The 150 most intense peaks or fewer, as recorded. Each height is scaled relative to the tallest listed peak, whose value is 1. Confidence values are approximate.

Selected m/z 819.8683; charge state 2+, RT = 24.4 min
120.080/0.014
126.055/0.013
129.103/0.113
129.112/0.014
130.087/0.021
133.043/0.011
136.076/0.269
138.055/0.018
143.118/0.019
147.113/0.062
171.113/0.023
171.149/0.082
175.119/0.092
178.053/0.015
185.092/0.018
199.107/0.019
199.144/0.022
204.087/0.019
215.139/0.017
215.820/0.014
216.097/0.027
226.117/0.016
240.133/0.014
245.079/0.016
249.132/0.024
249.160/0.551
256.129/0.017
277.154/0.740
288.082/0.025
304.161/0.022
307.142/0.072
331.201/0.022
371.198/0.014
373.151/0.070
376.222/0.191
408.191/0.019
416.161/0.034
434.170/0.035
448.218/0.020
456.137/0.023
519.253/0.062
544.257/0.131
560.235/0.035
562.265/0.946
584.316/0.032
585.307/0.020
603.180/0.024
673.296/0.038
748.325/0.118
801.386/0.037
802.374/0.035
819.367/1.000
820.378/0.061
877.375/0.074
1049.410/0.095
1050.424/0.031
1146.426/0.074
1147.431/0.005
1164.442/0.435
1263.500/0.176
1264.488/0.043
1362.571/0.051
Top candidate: YLVVN[Deamidated]GDEGEPGTC[Carbamidomethyl]K
Confidence: secure
Mods: deamidation on N5 and carbamidomethylation on C14; Calculated mass: 1637.7243 Da; Mass error: -1.4 ppm; Bond coverage: 10 of 14; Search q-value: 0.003; From protein: NADH dehydrogenase [ubiquinone] flavoprotein 1, mitochondrial (LOC408367, A0A7M7R2Q7); Protein's organism: Apis mellifera; Measured neutral mass: 1637.722 Da
Matched peaks: [(147.113, "y_1"), (307.142, "y_2"), (408.191, "y_3"), (562.265, "y_5"), (748.325, "y_7"), (877.375, "y_8"), (1049.410, "y_10"), (1164.442, "y_11"), (1263.500, "y_12"), (1362.571, "y_13"), (277.154, "b_2"), (376.222, "b_3"), (129.103, "y_1-H2O"), (130.087, "y_1-NH3"), (544.257, "y_5-H2O"), (673.296, "y_6-H2O"), (1146.426, "y_11-H2O"), (249.160, "a_2"), (171.149, "VV-CO internal"), (199.144, "VV internal"), (256.129, "PGT internal"), (288.082, "N[Deamidated]GD internal"), (416.161, "PGTC[Carbamidomethyl] internal"), (133.043, "immonium C(cam)"), (136.076, "immonium Y"), (1147.431, "y_11-H2O 13C")]

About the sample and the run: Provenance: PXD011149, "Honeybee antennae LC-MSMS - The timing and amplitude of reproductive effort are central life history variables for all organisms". The sample was sourced from Apis mellifera. Digested with trypsin. The instrument was Q Exactive.